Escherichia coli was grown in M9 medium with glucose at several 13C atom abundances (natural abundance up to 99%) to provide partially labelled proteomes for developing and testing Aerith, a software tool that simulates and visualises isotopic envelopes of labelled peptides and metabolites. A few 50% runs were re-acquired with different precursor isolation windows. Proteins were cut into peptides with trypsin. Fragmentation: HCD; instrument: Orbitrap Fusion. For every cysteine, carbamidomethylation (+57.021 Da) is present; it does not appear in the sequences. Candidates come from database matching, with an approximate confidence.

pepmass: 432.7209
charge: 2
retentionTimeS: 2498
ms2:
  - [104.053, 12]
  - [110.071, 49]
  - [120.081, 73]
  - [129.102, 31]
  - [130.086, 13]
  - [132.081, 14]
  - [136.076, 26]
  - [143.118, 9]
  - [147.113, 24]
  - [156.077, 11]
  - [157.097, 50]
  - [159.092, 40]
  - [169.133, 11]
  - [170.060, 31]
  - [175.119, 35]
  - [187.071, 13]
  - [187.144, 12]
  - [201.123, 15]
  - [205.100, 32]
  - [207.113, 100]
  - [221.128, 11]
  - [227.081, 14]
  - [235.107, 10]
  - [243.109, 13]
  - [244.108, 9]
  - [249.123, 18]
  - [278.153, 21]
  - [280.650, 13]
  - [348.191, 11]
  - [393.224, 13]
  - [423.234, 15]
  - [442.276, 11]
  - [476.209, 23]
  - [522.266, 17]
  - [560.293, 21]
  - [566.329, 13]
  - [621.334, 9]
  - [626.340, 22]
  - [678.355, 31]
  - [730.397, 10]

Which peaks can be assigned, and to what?
175.119 → y1 +R
393.224 → y3 +AF
522.266 → y4 +E
621.334 → y5 +V
678.355 → y6 +G
244.108 → b2 +WG
120.081 → imm F
159.092 → imm W

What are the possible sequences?
WGVEAFR
How sure: very strong, 99%
Close rivals: none close

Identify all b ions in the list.
b2.

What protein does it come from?
5-methyltetrahydropteroyltriglutamate--homocysteine methyltransferase (metE, Q8X8L5), residues 620 to 626.

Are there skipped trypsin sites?
No missed sites.

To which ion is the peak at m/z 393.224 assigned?
m/z: 393.224 | Ion: y3 | Description: the last 3 residues (AFR), charge 1+